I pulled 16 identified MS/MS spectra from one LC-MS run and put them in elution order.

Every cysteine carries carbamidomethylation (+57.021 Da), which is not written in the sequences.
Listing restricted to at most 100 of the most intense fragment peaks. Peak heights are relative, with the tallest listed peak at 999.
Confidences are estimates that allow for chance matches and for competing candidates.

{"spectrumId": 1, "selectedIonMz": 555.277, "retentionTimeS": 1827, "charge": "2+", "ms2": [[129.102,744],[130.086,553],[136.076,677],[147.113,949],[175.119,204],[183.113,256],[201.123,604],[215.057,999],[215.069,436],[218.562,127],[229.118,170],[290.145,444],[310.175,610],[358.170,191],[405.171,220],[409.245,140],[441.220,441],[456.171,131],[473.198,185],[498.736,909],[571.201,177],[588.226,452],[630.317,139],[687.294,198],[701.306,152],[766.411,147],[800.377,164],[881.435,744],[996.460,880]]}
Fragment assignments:
  147.11 y1
  310.18 y2
  409.25 y3
  766.41 y6
  881.44 y7
  441.22 y7++
  996.46 y8
  498.74 y8++
  229.12 b2
  701.31 b6
  800.38 b7
  129.10 y1-H2O
  130.09 y1-NH3
  201.12 a2
  358.17 internal-DNK
  473.20 internal-DDNK
  136.08 imm(Y)
Interpretation: IDDNKDVYK (98%)

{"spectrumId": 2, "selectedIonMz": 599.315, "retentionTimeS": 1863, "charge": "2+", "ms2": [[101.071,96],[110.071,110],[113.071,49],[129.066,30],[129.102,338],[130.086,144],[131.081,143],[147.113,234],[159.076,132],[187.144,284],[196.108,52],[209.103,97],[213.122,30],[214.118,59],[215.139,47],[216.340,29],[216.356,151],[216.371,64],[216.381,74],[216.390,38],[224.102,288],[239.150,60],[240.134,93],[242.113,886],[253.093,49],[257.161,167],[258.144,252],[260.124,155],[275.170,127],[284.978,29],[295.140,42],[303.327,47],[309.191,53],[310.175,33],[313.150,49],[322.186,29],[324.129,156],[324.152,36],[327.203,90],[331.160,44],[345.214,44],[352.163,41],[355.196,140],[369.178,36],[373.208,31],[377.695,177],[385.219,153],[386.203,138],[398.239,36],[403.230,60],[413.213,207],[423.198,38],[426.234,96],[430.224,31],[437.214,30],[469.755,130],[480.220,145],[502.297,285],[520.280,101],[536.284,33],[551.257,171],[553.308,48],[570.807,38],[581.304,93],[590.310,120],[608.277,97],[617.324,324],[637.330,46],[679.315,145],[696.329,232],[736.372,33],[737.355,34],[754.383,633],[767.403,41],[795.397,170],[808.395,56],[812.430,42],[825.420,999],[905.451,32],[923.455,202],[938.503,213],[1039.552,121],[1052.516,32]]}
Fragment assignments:
  147.11 y1
  275.17 y2
  403.23 y3
  502.30 y4
  617.32 y5
  754.38 y6
  377.70 y6++
  825.42 y7
  413.21 y7++
  938.50 y8
  469.76 y8++
  1039.55 y9
  520.28 y9++
  570.81 y10++
  159.08 b2
  260.12 b3
  373.21 b4
  581.30 b6
  696.33 b7
  795.40 b8
  923.46 b9
  129.10 y1-H2O
  130.09 y1-NH3
  257.16 y2-H2O
  258.14 y2-NH3
  385.22 y3-H2O
  386.20 y3-NH3
  736.37 y6-H2O
  737.36 y6-NH3
  369.18 y6-NH3++
  808.40 y7-NH3
  242.11 b3-H2O
  355.20 b4-H2O
  426.23 b5-H2O
  905.45 b9-H2O
  131.08 a2
  345.21 a4
  553.31 a6
  767.40 a8
  590.31 prec-H2O++
  187.14 internal-TI-CO
  209.10 internal-AH
  215.14 internal-TI
  253.09 internal-HD
  322.19 internal-IAH
  324.13 internal-AHD
  352.16 internal-HDV
  423.20 internal-AHDV
  437.21 internal-IAHD
  480.22 internal-HDVQ
  101.07 imm(Q)
  110.07 imm(H)
Interpretation: GTTIAHDVQQK (99%)

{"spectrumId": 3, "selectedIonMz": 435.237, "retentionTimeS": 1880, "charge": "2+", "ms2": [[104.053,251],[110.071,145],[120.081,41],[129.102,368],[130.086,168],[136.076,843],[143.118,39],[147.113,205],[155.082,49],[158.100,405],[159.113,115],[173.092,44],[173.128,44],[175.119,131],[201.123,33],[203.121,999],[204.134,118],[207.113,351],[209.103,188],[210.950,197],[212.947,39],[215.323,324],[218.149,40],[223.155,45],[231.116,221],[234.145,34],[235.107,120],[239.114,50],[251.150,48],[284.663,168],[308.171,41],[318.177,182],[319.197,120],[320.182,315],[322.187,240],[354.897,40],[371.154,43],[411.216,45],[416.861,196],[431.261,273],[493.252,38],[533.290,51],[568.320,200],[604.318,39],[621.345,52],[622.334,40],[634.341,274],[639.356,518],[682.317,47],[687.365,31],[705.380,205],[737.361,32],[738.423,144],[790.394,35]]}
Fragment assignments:
  147.11 y1
  204.13 y2
  318.18 y3
  431.26 y4
  568.32 y5
  284.66 y5++
  639.36 y6
  320.18 y6++
  738.42 y7
  231.12 b2
  129.10 y1-H2O
  130.09 y1-NH3
  622.33 y6-NH3
  203.12 a2
  209.10 internal-AH
  223.16 internal-HL-CO
  251.15 internal-HL
  308.17 internal-VAH
  322.19 internal-AHL
  104.05 imm(M)
  110.07 imm(H)
Interpretation: MVAHLNGK (99%)

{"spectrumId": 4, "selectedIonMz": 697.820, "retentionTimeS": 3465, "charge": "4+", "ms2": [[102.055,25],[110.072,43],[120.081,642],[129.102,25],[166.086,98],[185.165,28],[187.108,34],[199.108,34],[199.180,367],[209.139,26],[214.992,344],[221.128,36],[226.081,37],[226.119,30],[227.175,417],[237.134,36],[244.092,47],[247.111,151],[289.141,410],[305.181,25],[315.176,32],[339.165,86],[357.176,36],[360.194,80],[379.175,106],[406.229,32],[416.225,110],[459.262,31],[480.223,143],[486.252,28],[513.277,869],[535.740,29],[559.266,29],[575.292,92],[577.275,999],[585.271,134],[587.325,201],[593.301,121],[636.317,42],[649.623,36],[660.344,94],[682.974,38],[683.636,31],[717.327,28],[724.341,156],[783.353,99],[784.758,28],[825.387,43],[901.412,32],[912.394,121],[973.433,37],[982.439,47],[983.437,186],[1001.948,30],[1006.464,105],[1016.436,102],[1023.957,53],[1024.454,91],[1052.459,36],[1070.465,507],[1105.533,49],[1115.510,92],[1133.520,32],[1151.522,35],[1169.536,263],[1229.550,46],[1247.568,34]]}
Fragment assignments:
  379.18 y3
  480.22 y4
  577.28 y5
  289.14 y5++
  724.34 y6
  825.39 y7
  244.09 b2
  357.18 b3
  593.30 b5
  1133.52 b10
  1247.57 b11
  982.44 b18++
  315.18 y3-CH4SO
  416.23 y4-CH4SO
  513.28 y5-CH4SO
  559.27 y5-H2O
  660.34 y6-CH4SO
  226.08 b2-H2O
  339.17 b3-H2O
  575.29 b5-H2O
  901.41 b8-H2O
  1016.44 b9-H2O
  1115.51 b10-H2O
  1229.55 b11-H2O
  973.43 b18-H2O++
  1023.96 b19-H2O++
  1024.45 b19-NH3++
  102.06 a1
  199.11 internal-PT
  209.14 internal-VH-CO
  237.13 internal-VH
  110.07 imm(H)
  120.08 imm(F)
Interpretation: ENLVHPNDDVNKGQSSNDTFPTGM[+15.9949]R (90%)

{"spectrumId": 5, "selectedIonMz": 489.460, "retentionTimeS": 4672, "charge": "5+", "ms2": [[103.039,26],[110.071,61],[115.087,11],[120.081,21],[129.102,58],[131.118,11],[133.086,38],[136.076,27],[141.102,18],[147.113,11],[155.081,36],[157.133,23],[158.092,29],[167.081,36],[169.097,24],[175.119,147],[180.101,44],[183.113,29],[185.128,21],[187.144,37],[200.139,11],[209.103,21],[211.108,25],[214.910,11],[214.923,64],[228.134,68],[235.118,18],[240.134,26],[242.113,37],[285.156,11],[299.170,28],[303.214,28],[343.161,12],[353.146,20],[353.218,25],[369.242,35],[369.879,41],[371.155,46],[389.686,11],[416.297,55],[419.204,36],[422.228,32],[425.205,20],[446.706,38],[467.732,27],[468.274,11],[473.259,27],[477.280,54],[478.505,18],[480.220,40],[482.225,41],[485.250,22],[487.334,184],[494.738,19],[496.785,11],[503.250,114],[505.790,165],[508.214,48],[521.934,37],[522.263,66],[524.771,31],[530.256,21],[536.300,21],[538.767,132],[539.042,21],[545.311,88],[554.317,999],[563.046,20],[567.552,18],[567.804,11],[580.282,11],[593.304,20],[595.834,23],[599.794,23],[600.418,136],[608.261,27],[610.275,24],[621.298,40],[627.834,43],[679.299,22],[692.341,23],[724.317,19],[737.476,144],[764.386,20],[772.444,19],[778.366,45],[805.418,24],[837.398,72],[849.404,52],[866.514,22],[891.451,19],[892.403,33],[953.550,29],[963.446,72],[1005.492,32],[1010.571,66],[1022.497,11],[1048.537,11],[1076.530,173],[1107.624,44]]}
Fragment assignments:
  175.12 y1
  303.21 y2
  416.30 y3
  487.33 y4
  600.42 y5
  737.48 y6
  369.24 y6++
  866.51 y7
  953.55 y8
  477.28 y8++
  1010.57 y9
  505.79 y9++
  1107.62 y10
  554.32 y10++
  369.88 y10+++
  627.83 y11++
  536.30 y15+++
  228.13 b2
  299.17 b3
  837.40 b8
  419.20 b8++
  467.73 b9++
  1005.49 b10
  503.25 b10++
  1076.53 b11
  538.77 b11++
  158.09 y1-NH3
  468.27 y8-H2O++
  496.79 y9-H2O++
  545.31 y10-H2O++
  595.83 y11-CH4SO++
  211.11 b2-NH3
  494.74 b10-NH3++
  530.26 b11-NH3++
  200.14 a2
  1048.54 a11
  141.10 internal-PA-CO
  155.08 internal-PG
  157.13 internal-AL-CO
  169.10 internal-PA
  185.13 internal-AL
  209.10 internal-AH
  240.13 internal-PAA
  242.11 internal-PGS
  285.16 internal-NAV
  353.22 internal-PAAL
  371.16 internal-PGSE
  508.21 internal-PGSEH
  621.30 internal-PGSEHL
  110.07 imm(H)
Interpretation: INAVAHACPAALM[+15.9949]PGSEHLALKR (99%)

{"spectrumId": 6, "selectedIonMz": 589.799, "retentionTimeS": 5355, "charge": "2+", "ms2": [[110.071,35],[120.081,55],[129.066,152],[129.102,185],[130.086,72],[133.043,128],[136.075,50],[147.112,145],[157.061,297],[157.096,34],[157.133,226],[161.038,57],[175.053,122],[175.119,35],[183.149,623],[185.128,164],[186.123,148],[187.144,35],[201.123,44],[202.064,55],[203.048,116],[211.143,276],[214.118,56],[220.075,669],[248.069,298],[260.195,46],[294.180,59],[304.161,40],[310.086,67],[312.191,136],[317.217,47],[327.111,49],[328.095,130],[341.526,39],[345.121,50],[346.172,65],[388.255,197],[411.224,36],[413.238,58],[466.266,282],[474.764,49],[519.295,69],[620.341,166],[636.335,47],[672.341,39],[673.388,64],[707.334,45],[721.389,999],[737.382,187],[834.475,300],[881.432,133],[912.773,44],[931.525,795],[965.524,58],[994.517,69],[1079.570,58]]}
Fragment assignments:
  147.11 y1
  260.20 y2
  317.22 y3
  388.26 y4
  519.30 y5
  620.34 y6
  721.39 y7
  834.48 y8
  931.53 y9
  466.27 y9++
  248.07 b2
  345.12 b3
  129.10 y1-H2O
  130.09 y1-NH3
  327.11 b3-H2O
  133.04 a1
  220.08 a2
  129.07 internal-AG
  183.15 internal-PI-CO
  211.14 internal-PI
  294.18 internal-PIT-H2O
  312.19 internal-PIT
  413.24 internal-PITT
Interpretation: CSPITTMAGIK (99%)

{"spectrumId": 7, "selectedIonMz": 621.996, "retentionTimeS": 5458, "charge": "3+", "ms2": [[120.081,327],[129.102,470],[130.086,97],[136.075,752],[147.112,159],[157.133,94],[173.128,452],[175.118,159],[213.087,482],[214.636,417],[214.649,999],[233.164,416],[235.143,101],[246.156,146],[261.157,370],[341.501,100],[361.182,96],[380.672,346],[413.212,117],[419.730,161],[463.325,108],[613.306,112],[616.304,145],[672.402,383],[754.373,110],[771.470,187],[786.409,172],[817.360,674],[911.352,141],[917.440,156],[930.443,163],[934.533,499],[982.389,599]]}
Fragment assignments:
  147.11 y1
  672.40 y6
  771.47 y7
  934.53 y8
  613.31 b5
  380.67 b6++
  817.36 b7
  930.44 b8
  129.10 y1-H2O
  130.09 y1-NH3
  413.21 internal-VANQ
  136.08 imm(Y)
Interpretation: RLNDNM[+15.9949]GIYVANQVIK (90%)

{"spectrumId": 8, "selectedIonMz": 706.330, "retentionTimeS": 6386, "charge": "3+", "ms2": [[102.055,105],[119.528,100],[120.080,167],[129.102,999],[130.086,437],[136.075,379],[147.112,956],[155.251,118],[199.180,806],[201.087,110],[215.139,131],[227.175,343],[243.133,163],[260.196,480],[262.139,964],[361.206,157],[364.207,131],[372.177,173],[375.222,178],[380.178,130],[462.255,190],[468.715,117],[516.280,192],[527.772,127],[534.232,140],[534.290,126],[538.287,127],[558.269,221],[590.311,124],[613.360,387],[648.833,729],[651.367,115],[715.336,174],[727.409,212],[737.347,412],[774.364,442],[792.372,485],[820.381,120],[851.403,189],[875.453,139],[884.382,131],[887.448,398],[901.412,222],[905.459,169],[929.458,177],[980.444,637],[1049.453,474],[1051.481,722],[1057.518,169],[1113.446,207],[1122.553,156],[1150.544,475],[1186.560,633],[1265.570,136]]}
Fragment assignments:
  147.11 y1
  260.20 y2
  375.22 y3
  462.26 y4
  590.31 y5
  737.35 y6
  884.38 y7
  1113.45 y9
  534.29 b4
  792.37 b6
  905.46 b7
  129.10 y1-H2O
  130.09 y1-NH3
  820.38 y7-CH4SO
  1049.45 y9-CH4SO
  516.28 b4-H2O
  774.36 b6-H2O
  887.45 b7-H2O
  102.06 a1
  372.18 internal-LEE
  136.08 imm(Y)
Interpretation: EYKLEELVNDM[+15.9949]M[+15.9949]QSDLK (99%)

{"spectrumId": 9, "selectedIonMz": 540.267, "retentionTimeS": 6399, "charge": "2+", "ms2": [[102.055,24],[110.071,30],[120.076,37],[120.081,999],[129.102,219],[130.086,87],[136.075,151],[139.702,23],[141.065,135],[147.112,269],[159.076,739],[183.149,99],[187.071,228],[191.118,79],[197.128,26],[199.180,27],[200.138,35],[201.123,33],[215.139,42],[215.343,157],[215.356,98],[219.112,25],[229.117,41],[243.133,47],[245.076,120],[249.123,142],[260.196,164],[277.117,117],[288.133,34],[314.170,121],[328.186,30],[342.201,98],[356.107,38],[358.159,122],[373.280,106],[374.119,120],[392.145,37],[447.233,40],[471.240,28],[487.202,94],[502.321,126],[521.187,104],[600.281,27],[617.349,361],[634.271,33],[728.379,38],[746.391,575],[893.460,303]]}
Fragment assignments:
  147.11 y1
  260.20 y2
  373.28 y3
  502.32 y4
  617.35 y5
  746.39 y6
  893.46 y7
  447.23 y7++
  187.07 b2
  129.10 y1-H2O
  130.09 y1-NH3
  728.38 y6-H2O
  159.08 a2
  191.12 internal-AF-CO
  215.14 internal-EL-CO
  219.11 internal-AF
  243.13 internal-EL
  245.08 internal-ED
  249.12 internal-FE-CO
  277.12 internal-FE
  356.11 internal-EDE-H2O
  358.16 internal-DEL
  374.12 internal-EDE
  392.15 internal-FED
  471.24 internal-DELL
  487.20 internal-EDEL
  521.19 internal-FEDE
  102.06 imm(E)
  120.08 imm(F)
Interpretation: DAFEDELLK (99%)

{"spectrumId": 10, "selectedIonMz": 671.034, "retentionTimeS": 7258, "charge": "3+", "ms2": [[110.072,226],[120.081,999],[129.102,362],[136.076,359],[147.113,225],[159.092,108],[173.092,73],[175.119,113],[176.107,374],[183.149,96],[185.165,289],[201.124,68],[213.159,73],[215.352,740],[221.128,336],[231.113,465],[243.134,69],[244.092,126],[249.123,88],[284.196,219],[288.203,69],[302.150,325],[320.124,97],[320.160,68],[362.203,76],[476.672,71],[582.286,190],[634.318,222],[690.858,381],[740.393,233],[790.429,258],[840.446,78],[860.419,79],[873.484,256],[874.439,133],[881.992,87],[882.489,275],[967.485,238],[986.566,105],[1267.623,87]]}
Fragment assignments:
  147.11 y1
  362.20 y4
  582.29 y6
  967.49 y10
  1267.62 y13
  634.32 y13++
  690.86 y14++
  740.39 y15++
  881.99 y18++
  249.12 b2
  320.16 b3
  129.10 y1-H2O
  173.09 y4-NH3++
  231.11 b2-H2O
  302.15 b3-H2O
  221.13 a2
  185.17 internal-LV-CO
  213.16 internal-LV
  284.20 internal-ALV
  120.08 imm(F)
  136.08 imm(Y)
Interpretation: FTALVVIGDKNGTIGYGTGK (90%)

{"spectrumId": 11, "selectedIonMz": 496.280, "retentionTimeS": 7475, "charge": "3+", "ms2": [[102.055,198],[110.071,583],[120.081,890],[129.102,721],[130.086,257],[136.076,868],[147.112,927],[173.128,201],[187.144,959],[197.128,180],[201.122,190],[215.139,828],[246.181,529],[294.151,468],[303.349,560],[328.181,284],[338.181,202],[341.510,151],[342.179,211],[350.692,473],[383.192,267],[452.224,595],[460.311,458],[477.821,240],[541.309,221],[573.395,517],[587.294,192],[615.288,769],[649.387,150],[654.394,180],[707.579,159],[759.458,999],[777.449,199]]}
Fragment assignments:
  147.11 y1
  246.18 y2
  460.31 y4
  573.40 y5
  759.46 y7
  201.12 b2
  338.18 b3
  452.22 b4
  615.29 b5
  129.10 y1-H2O
  130.09 y1-NH3
  173.13 a2
  587.29 a5
  187.14 internal-LT-CO
  197.13 internal-LT-H2O
  215.14 internal-LT
  102.06 imm(E)
  110.07 imm(H)
  136.08 imm(Y)
Interpretation: SIHNYLGELTLVK (99%)

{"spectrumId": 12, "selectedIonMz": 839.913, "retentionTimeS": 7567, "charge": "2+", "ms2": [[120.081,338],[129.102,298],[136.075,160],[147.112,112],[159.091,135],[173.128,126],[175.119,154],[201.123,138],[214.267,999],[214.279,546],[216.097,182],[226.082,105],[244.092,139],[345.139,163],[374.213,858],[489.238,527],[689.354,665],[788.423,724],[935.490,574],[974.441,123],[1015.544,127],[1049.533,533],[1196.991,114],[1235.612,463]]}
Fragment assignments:
  175.12 y1
  374.21 y4
  489.24 y5
  689.35 y7
  788.42 y8
  935.49 y9
  1049.53 y10
  1235.61 y11
  201.12 b2
  173.13 a2
  216.10 internal-TN
  226.08 internal-NE-H2O
  244.09 internal-NE
  345.14 internal-TNE
  120.08 imm(F)
  159.09 imm(W)
Interpretation: VTNEWNFVSLDGAAR (99%)

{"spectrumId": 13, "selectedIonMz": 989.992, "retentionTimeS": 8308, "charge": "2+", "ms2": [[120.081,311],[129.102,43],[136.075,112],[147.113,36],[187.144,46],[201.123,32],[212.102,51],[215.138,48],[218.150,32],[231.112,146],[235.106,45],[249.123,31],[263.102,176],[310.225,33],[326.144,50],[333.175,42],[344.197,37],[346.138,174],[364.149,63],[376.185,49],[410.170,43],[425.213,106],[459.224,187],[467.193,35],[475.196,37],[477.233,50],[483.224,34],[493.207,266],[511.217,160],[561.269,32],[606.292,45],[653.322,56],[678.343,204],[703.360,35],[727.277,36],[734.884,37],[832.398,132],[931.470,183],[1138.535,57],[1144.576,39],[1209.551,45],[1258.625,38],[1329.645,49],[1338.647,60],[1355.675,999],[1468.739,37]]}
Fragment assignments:
  147.11 y1
  218.15 y2
  333.18 y3
  703.36 y6
  832.40 y7
  931.47 y8
  1144.58 y10
  1258.63 y11
  1355.68 y12
  678.34 y12++
  734.88 y13++
  263.10 b2
  410.17 b3
  511.22 b4
  129.10 y1-H2O
  201.12 y2-NH3
  1338.65 y12-NH3
  493.21 b4-H2O
  606.29 b5-H2O
  235.11 a2
  483.22 a4
  187.14 internal-TL-CO
  212.10 internal-PN
  215.14 internal-TL
  231.11 internal-FT-H2O
  249.12 internal-FT
  326.14 internal-PNN
  346.14 internal-DFT-H2O
  364.15 internal-DFT
  425.21 internal-PNNV
  477.23 internal-DFTL
  653.32 internal-PNNVVE
  120.08 imm(F)
Interpretation: FDFTLPNNVVEQEIDAK (99%)

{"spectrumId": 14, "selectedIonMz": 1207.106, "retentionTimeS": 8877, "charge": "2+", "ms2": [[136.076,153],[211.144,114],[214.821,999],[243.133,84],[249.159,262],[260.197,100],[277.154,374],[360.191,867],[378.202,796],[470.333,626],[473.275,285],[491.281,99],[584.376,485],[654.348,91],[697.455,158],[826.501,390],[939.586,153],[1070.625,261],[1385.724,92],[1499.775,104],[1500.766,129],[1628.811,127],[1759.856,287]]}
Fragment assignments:
  260.20 y2
  470.33 y4
  584.38 y5
  697.46 y6
  826.50 y7
  939.59 y8
  1070.63 y9
  1385.72 y12
  1499.78 y13
  1628.81 y14
  1759.86 y15
  277.15 b2
  378.20 b3
  491.28 b4
  654.35 b5
  360.19 b3-H2O
  473.28 b4-H2O
  249.16 a2
  211.14 internal-PL
  243.13 internal-IE
  136.08 imm(Y)
  1500.77 y13 iso1
Interpretation: LYTLYMENDAEMIEINPLIK (99%)

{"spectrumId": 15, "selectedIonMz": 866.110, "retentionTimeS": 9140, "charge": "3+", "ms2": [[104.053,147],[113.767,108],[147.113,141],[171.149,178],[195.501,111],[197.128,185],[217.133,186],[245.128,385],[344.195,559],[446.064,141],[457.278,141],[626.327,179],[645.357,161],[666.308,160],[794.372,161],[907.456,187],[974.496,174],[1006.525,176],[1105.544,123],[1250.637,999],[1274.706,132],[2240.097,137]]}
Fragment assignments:
  147.11 y1
  666.31 y6
  794.37 y7
  907.46 y8
  1006.53 y9
  1250.64 y11
  645.36 b6
  974.50 b10
  1105.54 b11
  171.15 a2
  217.13 internal-PF-CO
  245.13 internal-PF
  344.20 internal-PFV
  457.28 internal-LPFV
  104.05 imm(M)
Interpretation: VVGELFGSGQMQLPFVLQSAETMK (90%)

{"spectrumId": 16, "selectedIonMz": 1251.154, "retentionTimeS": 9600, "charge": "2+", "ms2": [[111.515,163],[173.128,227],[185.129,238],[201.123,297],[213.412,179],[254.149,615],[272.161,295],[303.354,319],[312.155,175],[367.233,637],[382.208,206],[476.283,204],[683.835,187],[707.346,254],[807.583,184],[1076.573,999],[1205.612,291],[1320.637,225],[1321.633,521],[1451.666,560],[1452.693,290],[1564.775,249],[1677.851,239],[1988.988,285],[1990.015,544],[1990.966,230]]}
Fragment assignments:
  476.28 y4
  1076.57 y10
  1205.61 y11
  1320.64 y12
  1451.67 y13
  1564.78 y14
  1677.85 y15
  185.13 b2
  272.16 b3
  254.15 b3-H2O
  367.23 b4-H2O
  173.13 internal-LS-CO
  201.12 internal-LS
Interpretation: ALSINPEVLLMDEPFGALDSLTR (90%)

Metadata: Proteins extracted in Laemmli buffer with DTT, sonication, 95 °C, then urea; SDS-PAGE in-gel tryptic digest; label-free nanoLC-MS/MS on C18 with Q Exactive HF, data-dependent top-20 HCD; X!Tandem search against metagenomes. Protease used: trypsin.